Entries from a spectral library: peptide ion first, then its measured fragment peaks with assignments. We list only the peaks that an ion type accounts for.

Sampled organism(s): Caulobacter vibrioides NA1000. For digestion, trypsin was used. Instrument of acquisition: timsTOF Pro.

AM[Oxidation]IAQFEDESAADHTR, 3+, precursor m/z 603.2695
219.0817/7(b2)  304.1666/8(a3)  313.1885/13(int IAQ)  332.1628/15(b3)  335.6688/9(y6++)
403.1933/13(b4)  413.2306/12(y3)  443.7032/12(y8++)  501.2111/7(y9++)  511.2336/8(y4-NH3)
565.7383/8(y10++)  599.2873/22(y5)  678.3323/10(b6)  694.3041/38(y12-H2O++)  694.7944/44(y12-NH3++)
703.3072/9(y12++)  757.3530/44(y7)  786.3620/7(y14-H2O++)  786.8417/6(y14-NH3++)  858.3967/9(b8-CH4SO)
868.3911/8(y8-H2O)  886.3952/24(y8)  1001.4318/17(y9)  1277.5427/61(y11)  1476.6407/81(y13)
1589.7180/100(y14)
Estimated probability: 99%

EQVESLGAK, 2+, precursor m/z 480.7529
240.0983/12(b2-H2O)  241.0826/3(b2-NH3)  275.1705/19(y3)  298.1404/1(int VES-H2O)  316.1492/2(int VES)
339.1653/5(b3-H2O)  352.2055/4(y7++)  357.1753/2(b3)  388.2549/10(y4)  457.2776/2(y5-H2O)
468.2066/5(b4-H2O)  475.2873/57(y5)  555.2416/2(b5-H2O)  586.3204/22(y6-H2O)  604.3298/100(y6)
685.3859/4(y7-H2O)  703.3983/90(y7)  814.4374/7(y8-NH3)
Estimated probability: 99%

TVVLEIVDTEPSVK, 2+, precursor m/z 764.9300
201.1228/9(b2)  300.1897/30(b3)  333.2114/19(y3)  342.2014/14(int VLE)  356.2154/7(int LEI)
385.2822/5(a4)  413.2741/22(b4)  430.2651/48(y4)  441.2692/4(int VVLE)  455.2867/6(int VLEI)
514.3231/9(a5)  524.3088/24(b5-H2O)  541.2958/3(y5-H2O)  542.3176/56(b5)  559.3076/23(y5)
627.4025/7(a6)  637.3878/8(b6-H2O)  655.4026/23(b6)  660.3492/21(y6)  664.8673/16(y12++)
736.4599/4(b7-H2O)  754.4677/11(b7)  775.3812/66(y7)  856.4385/3(y8-H2O)  869.4913/7(b8)
874.4512/100(y8)  987.5339/56(y9)  1098.5719/4(y10-H2O)  1116.5746/61(y10)  1196.6472/2(b11)
1229.6565/32(y11)  1328.7302/17(y12)  1528.8425/17(precursor)
Estimated probability: 99%

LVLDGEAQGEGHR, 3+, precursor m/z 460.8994
333.6497/4(y6-NH3++)  352.1772/6(y3-NH3)  377.6797/5(y7++)  470.7129/4(y9++)  498.2444/26(y4)
519.2231/6(y10-H2O++)  528.2228/10(y10++)  537.2631/3(y5-H2O)  555.2618/100(y5)  584.7656/23(y11++)
627.3233/4(b6)  634.3129/7(y12++)  666.2913/26(y6-NH3)  683.3194/56(y6)  737.3306/7(y7-NH3)
754.3568/44(y7)  883.4005/18(y8)  923.3920/12(y9-NH3)  940.4220/33(y9)  1037.4313/3(y10-H2O)
1055.4551/12(y10)
Estimated probability: 99%

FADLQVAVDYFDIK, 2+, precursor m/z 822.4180
286.1376/15(int AVD)  334.1402/78(b3)  341.2211/13(int LQV)  357.1782/10(int DLQ)  375.2227/45(y3)
376.1886/6(int FDI)  419.2270/56(a4)  428.2140/8(int ADLQ)  447.2228/85(b4)  557.2732/6(b5-H2O)
558.2550/39(b5-NH3)  575.2880/23(b5)  590.3036/12(y10-H2O++)  590.7961/14(y10-NH3++)  646.3530/17(a6)
657.3174/24(b6-NH3)  674.3481/99(b6)  745.3854/26(b7)  800.3864/37(y6)  844.4475/16(b8)
899.4473/89(y7)  970.4902/100(y8)  1069.5581/72(y9)  1197.6307/12(y10)  1408.6865/11(y12-NH3)
Estimated probability: 99%